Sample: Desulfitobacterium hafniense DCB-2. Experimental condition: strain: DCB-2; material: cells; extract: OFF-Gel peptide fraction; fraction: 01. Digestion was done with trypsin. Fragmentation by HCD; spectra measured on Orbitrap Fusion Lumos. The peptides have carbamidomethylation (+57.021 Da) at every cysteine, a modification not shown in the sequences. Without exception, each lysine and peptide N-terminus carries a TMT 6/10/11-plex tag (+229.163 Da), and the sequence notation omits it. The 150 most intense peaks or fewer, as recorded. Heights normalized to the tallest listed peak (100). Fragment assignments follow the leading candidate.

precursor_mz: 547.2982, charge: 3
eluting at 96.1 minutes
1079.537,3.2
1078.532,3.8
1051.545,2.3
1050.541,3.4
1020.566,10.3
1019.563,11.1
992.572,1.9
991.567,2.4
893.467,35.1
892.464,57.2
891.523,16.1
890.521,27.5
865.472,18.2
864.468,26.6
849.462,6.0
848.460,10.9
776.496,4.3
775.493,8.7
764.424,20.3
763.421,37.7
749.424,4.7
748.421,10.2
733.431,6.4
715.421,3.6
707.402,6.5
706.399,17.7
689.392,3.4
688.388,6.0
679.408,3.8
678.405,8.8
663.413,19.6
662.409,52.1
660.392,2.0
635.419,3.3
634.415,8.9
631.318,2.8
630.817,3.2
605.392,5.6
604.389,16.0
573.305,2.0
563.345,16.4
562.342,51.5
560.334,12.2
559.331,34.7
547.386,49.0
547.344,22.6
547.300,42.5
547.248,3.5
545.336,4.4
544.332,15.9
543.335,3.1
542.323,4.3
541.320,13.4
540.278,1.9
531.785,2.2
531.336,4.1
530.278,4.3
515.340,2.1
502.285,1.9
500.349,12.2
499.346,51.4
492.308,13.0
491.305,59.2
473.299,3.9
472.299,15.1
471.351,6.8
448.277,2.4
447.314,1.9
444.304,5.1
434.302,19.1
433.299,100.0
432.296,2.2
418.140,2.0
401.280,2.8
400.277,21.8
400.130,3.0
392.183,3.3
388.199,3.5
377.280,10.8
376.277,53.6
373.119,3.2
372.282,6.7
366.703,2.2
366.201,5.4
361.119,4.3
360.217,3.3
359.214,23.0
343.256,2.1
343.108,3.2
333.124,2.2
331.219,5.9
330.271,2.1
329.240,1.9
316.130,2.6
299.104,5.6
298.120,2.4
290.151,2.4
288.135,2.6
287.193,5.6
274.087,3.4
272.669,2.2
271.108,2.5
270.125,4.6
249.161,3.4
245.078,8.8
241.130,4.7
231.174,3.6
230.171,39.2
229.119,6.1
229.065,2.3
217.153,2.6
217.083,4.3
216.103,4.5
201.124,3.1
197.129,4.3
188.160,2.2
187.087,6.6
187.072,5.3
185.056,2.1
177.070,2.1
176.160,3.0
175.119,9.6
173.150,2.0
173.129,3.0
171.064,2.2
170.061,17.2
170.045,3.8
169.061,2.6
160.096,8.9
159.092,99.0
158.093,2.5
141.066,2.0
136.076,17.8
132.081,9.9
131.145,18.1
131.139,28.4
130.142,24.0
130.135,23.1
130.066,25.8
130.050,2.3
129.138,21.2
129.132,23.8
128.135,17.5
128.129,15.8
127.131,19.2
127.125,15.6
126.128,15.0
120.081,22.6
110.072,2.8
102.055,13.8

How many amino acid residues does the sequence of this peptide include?
Residues: 10.

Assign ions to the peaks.
y1 (376.277), y2 (433.299), y2^2+ (217.153), y3 (562.342), y4 (748.421), b1 (359.214), b2 (472.299), b3 (559.331), b4 (706.399), b5 (763.421), b6 (892.464), y3-H2O (544.332), y3-H2O^2+ (272.669), y4-NH3^2+ (366.201), b3-H2O (541.320), b4-H2O (688.388), a1 (331.219), a2 (444.304), a3 (531.336), a4 (678.405), a6 (864.468), precursor^3+ (547.300), internal GE-H2O (169.061), internal LS-CO (173.129), internal GE (187.072), internal LS (201.124), internal EW-CO (288.135), internal EW-H2O (298.120), internal EW (316.130), Imm-E (102.055), Imm-F (120.081), Imm-W (159.092), cleaved tag (230.171), reporter ion (126.128), reporter ion (127.125), reporter ion (127.131), reporter ion (128.129), reporter ion (128.135), reporter ion (129.132), reporter ion (129.138), reporter ion (130.135), reporter ion (130.142), reporter ion (131.139), reporter ion (131.145), Imm-W 13C (160.096), cleaved tag 13C (231.174), b1 13C (360.217), y4-NH3^2+ 13C (366.703), y1 13C (377.280), y2 13C (434.302), b2 13C (473.299), b3-H2O 13C (542.323), y3-H2O 13C (545.336), b3 13C (560.334), y3 13C (563.345), a4 13C (679.408), b4-H2O 13C (689.392), b4 13C (707.402), y4 13C (749.424), b5 13C (764.424), a6 13C (865.472), b6 13C (893.467)

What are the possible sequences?
ELSFGEWEGK, probability 99%

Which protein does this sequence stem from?
Phosphoglycerate mutase (Dhaf_2989, B8FYT9), residues 83 to 92.